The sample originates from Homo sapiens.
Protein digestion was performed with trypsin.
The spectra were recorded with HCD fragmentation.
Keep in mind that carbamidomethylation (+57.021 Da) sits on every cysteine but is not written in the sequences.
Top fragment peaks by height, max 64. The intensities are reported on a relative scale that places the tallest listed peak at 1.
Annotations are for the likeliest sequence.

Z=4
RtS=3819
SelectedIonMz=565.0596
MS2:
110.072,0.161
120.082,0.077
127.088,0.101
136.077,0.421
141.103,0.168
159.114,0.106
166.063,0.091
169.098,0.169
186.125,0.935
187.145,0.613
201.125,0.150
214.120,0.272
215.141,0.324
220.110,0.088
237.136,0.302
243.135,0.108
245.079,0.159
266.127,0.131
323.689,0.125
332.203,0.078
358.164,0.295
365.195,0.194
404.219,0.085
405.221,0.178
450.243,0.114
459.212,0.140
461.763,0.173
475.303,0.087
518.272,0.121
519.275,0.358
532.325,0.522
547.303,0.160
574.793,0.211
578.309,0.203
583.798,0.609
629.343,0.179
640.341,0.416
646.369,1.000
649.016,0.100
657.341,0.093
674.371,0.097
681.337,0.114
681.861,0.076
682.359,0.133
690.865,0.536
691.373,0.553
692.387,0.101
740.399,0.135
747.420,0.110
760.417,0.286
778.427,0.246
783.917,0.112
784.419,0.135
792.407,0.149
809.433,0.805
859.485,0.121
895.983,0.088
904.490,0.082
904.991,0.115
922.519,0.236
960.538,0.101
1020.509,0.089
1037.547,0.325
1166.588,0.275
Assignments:
m/z 159.11: y4^3
m/z 323.69: y6^2 +NG
m/z 809.43: y7 +Y
m/z 405.22: y7^2
m/z 922.52: y8 +L
m/z 461.76: y8^2
m/z 1037.55: y9 +D
m/z 519.28: y9^2
m/z 1166.59: y10 +E
m/z 583.80: y10^2
m/z 640.34: y11^2 +L
m/z 690.87: y12^2 +T
m/z 740.40: y13^2 +V
m/z 783.92: y14^2 +S
m/z 904.49: y16^2 +QL
m/z 649.02: y17^3 +H
m/z 214.12: b2 +NV
m/z 450.24: b4 +VH
m/z 578.31: b5 +Q
m/z 691.37: b6 +L
m/z 778.43: b7 +S
m/z 792.41: y7-17
m/z 1020.51: y9-17
m/z 574.79: y10-18^2
m/z 681.86: y12-18^2
m/z 682.36: y12-17^2
m/z 895.98: y16-17^2
m/z 674.37: b6-17
m/z 760.42: b7-18
m/z 859.49: b8-18
m/z 960.54: b9-18
m/z 186.13: a2
m/z 110.07: imm(H)
m/z 136.08: imm(Y)
m/z 784.42: y14^2+i
m/z 904.99: y16^2+i
Interpretation: NVVHQLSVTLEDLYNGVTKK (low, 60%); NVVHQLSVTLEDLYNGATRK (very low, 30%)
Measured neutral mass: 2256.209 Da